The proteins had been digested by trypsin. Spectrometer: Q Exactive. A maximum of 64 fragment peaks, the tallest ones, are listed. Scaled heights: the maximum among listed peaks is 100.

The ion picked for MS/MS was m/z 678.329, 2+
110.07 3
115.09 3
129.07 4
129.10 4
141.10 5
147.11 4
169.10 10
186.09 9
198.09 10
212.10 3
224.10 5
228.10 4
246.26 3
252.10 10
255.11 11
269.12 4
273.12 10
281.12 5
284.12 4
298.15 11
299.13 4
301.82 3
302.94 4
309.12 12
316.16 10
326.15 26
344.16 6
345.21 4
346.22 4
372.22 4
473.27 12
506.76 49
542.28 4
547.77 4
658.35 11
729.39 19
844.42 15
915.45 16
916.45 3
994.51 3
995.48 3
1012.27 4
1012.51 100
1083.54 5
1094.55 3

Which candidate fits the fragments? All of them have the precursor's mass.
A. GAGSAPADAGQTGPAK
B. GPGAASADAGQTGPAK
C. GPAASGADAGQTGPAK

Option: A; peptide: GAGSAPADAGQTGPAK. The b and y ions that match come to 15 for A, 8 for B and 7 for C.

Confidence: 99%
Fragment assignments: {"b2": 129.07, "y1-H2O": 129.10, "internal-AP-CO": 141.10, "y1": 147.11, "internal-AP": 169.10, "b3": 186.09, "b4-H2O": 255.11, "b4": 273.12, "internal-PAD": 284.12, "a5": 316.16, "b5-H2O": 326.15, "b5": 344.16, "y4": 372.22, "y5": 473.27, "y11++": 506.76, "y12++": 542.28, "y7": 658.35, "y8": 729.39, "y9": 844.42, "y10": 915.45, "y11-H2O": 994.51, "y11-NH3": 995.48, "y11": 1012.51, "y12": 1083.54}